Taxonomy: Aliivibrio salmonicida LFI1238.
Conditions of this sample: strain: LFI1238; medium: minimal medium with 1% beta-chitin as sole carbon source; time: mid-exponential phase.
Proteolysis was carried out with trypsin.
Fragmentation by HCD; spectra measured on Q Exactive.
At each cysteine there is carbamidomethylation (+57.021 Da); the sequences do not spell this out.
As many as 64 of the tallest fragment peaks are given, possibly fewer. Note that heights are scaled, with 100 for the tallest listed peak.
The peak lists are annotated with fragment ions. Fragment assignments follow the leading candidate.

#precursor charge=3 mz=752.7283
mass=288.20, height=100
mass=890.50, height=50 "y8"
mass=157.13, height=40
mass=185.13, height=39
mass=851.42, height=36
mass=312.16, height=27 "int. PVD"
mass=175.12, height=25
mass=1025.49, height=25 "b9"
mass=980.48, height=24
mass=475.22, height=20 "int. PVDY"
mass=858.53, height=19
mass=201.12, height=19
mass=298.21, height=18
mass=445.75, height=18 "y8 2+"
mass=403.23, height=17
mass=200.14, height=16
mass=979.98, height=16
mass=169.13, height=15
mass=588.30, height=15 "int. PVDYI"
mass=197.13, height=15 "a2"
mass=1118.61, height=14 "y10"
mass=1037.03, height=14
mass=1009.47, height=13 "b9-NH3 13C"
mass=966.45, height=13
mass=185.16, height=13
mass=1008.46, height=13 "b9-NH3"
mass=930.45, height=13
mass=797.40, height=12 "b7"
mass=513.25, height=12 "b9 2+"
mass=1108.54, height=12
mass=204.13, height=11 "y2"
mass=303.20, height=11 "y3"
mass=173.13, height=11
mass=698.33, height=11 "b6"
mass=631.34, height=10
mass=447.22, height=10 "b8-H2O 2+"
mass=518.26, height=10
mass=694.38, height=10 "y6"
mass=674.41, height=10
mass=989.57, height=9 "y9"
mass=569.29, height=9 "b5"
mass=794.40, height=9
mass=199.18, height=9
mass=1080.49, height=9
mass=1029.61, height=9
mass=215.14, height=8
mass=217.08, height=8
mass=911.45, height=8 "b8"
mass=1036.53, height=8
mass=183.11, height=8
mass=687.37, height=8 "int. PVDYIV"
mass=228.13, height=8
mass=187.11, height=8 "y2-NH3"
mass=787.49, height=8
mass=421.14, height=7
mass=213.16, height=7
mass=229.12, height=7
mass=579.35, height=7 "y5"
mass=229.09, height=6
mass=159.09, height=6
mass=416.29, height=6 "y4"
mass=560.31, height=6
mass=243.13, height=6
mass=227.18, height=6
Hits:
1) [Gln->pyro-Glu]-QLTKDEVNNIEVPVDYIVGK: confident
Elemental formula: C101H162N24O34 | Cleavages seen: 13 of 19 | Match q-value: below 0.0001 | From protein: DNA-directed RNA polymerase subunit beta (rpoB, B6ENR3) | Organism: Aliivibrio salmonicida | Neutral mass: 2255.163 Da | Residues the ladder does not order: Q1-D5, P13-V14, G19-K20